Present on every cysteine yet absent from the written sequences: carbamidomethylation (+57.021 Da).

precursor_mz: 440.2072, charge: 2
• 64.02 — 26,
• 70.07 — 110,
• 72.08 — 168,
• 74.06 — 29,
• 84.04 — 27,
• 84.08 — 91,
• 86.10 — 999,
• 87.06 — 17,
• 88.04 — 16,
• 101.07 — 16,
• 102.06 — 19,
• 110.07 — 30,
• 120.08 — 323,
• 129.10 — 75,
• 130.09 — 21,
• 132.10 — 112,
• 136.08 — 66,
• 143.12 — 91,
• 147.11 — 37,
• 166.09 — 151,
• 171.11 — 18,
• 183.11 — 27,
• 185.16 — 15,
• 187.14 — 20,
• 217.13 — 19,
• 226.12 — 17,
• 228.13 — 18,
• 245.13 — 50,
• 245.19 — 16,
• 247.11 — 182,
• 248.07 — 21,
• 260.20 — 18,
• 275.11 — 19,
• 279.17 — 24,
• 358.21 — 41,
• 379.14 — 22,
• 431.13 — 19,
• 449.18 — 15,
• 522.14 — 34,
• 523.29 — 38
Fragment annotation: 132.10 -> y1 +L, 245.19 -> y2 +L, 248.07 -> b2 +SC, 522.14 -> b4 +NC, 86.10 -> imm(L/I), 87.06 -> imm(N)
Hits:
1. SCNCLLL (prob. 50%)

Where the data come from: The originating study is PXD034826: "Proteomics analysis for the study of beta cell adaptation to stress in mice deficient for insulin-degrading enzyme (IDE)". The analysed material came from Mus musculus. Experimental condition: strain: NOD; material: pancreatic islets. The digesting enzyme was trypsin. Acquisition instrument: timsTOF. Fragment peaks have been charge-reduced to 1+ wherever their charge could be determined.